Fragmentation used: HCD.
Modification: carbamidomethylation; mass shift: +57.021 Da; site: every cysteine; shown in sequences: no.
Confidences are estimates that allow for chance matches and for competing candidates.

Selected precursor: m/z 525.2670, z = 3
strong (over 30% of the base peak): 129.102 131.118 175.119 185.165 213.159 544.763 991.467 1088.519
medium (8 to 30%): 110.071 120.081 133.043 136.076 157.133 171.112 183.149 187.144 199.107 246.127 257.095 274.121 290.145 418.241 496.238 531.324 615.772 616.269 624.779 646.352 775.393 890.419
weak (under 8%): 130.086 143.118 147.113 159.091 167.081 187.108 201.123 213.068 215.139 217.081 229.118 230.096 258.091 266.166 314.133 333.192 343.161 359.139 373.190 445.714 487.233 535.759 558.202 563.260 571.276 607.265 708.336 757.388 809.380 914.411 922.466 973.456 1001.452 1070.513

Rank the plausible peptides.
IVICPTDEDLKDR
Assignment confidence: firm

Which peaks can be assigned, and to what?
a2 = 185.165 | y9 = 1088.519 | y9^2 = 544.763 | b2 = 213.159 | y1 = 175.119 | y8 = 991.467 | y7 = 890.419 | y4 = 531.324 | imm(C(cam)) = 133.043 | y10^2 = 624.779 | y6 = 775.393 | internal IC = 274.121 | y5 = 646.352 | y10-NH3^2 = 616.269 | internal PT-CO = 171.112 | internal IC-CO = 246.127 | y8^2 = 496.238 | internal PT = 199.107 | y10-H2O^2 = 615.772 | y3 = 418.241 | y2 = 290.145 | internal PTD = 314.133 | y4^2 = 266.166 | y9-H2O^2 = 535.759 | y9-H2O = 1070.513 | internal PTDED = 558.202 | internal DL-CO = 201.123 | y8-H2O^2 = 487.233 | y8-H2O = 973.456 | internal DL = 229.118 | y7^2 = 445.714 | internal VIC = 373.190 | internal CP = 258.091 | internal TD = 217.081 | internal CPT = 359.139 | internal CP-CO = 230.096 | y6-H2O = 757.388

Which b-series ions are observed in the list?
b2.

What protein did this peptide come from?
Heterogeneous nuclear ribonucleoprotein U-like protein 1 (HNRNPUL1, Q9BUJ2), residues 529 to 541.

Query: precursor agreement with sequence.
Referenced to the computed m/z of 525.2679, the error is -1.6 ppm.